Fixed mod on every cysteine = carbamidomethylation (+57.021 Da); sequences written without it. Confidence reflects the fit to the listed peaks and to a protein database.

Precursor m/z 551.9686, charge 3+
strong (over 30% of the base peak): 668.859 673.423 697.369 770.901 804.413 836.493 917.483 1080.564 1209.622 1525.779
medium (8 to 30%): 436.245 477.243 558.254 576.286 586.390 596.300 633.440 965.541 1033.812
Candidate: LFGKQDEYSLQVVK
Probability: 0.99
Not ruled out: nothing close
PTMs: none; Calculated monoisotopic mass: 1652.8774 Da; Error: +4.0 ppm; Cleavages seen: 8 of 13; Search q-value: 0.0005; Precursor neutral mass: 1652.884 Da; Residues whose order the peaks leave open: K4-Q5, L10-K14
What each peak is: y5 586.39, y6 673.42, y7 836.49, y8 965.54, y9 1080.56, y11 2+ 668.86, y12 2+ 697.37, y13 2+ 770.90, y10-NH3 2+ 596.30

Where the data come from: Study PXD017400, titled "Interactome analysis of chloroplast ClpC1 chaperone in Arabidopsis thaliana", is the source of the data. The sample under study is from Arabidopsis thaliana. The sample: material: rosette leaf, StrepTactin affinity eluate. Digestion was done with trypsin. Data acquired on Q Exactive.